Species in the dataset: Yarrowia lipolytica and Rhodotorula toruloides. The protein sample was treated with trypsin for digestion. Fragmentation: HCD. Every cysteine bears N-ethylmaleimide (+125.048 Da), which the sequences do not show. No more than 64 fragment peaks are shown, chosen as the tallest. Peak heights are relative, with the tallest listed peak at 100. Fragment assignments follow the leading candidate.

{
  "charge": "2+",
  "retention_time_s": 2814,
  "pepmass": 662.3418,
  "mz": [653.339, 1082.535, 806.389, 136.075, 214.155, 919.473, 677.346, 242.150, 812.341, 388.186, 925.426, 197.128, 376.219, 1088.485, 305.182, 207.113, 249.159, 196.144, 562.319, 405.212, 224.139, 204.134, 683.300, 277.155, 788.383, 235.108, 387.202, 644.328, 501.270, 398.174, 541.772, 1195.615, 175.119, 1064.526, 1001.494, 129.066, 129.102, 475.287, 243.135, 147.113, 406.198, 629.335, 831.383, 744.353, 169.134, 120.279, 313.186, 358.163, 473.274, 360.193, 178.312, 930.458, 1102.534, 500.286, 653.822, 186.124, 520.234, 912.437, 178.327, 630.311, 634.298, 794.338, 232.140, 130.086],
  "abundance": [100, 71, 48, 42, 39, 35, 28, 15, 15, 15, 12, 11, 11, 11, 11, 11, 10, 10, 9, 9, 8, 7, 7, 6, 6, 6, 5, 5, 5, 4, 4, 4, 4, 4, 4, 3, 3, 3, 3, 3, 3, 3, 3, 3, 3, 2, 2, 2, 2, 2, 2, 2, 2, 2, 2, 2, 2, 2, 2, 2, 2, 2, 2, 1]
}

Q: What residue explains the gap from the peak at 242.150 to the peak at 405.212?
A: Gap of 163.062 observed, consistent with residue mass 163.063 for tyrosine (Y).

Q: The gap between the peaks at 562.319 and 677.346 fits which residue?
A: The residue mass of aspartate (D) is 115.027, which matches the gap of 115.027.

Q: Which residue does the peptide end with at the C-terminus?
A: Lysine (K).

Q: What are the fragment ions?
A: 147.113 (y(1)); 204.134 (y(2)); 305.182 (y(3)); 376.219 (y(4)); 475.287 (y(5)); 562.319 (y(6)); 677.346 (y(7)); 806.389 (y(8)); 919.473 (y(9)); 1082.535 (y(10)); 541.772 (y(10)(2+)); 1195.615 (y(11)); 242.150 (b(2)); 405.212 (b(3)); 129.102 (y(1)-18); 130.086 (y(1)-17); 186.124 (y(2)-18); 788.383 (y(8)-18); 1064.526 (y(10)-18); 224.139 (b(2)-18); 387.202 (b(3)-18); 388.186 (b(3)-17); 500.286 (b(4)-18); 501.270 (b(4)-17); 629.335 (b(5)-18); 630.311 (b(5)-17); 744.353 (b(6)-18); 831.383 (b(7)-18); 930.458 (b(8)-18); 1001.494 (b(9)-18); 1102.534 (b(10)-18); 214.155 (a(2)); 653.339 (p-18(2+)); 243.135 (internal LE); 249.159 (internal IY-28); 277.155 (internal IY); 358.163 (internal LED); 406.198 (internal YLE); 136.075 (immonium Y)

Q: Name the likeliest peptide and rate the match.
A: QIYLEDSVATGK
P(correct): 0.99
Competing matches: n/a

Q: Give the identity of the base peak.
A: At m/z 653.339 the ion is p-18(2+), which denotes the whole peptide after loss of water.

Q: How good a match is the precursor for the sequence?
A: The m/z should be 662.3432 in theory, so the error is -2.1 ppm.